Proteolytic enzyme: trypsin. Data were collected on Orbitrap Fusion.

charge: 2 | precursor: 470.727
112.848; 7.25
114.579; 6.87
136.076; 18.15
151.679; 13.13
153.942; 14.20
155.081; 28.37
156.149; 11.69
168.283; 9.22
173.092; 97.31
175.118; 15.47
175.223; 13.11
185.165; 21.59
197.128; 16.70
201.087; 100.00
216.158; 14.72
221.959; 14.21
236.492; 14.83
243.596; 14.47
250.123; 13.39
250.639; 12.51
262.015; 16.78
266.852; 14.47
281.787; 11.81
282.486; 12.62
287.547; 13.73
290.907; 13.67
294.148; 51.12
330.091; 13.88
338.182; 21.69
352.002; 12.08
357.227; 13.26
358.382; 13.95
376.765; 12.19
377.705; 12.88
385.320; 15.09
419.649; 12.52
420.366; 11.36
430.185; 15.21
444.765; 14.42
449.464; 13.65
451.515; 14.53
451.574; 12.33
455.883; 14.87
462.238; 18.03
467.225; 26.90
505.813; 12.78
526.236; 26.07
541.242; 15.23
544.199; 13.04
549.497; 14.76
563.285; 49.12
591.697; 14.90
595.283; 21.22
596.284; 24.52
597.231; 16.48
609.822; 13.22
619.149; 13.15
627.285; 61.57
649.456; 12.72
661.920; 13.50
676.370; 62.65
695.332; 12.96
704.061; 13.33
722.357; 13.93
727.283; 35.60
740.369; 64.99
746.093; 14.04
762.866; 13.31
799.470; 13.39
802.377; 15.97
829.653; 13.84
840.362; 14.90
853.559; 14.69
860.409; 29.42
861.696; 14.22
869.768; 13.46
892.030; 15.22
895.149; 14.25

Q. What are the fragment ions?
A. y2 (294.15), y4 (526.24), y5 (627.29), y6 (740.37), b2 (201.09), y4-CH4SO (462.24), y5-CH4SO (563.29), y6-CH4SO (676.37), y6-H2O (722.36), a2 (173.09)

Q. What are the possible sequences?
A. AELTTMM[Oxidation]K
Estimated confidence: very likely, 90%
Alternative assignments: AELTTM[Oxidation]MK [long shot, 5%]

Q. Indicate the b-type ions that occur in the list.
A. b2.

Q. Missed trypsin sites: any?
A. None present.

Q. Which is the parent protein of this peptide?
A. Carbamoyl phosphate synthase arginine-specific large chain, chloroplastic (CHLRE_08g358580v5, A0A2K3DGA4), residues 452 to 459.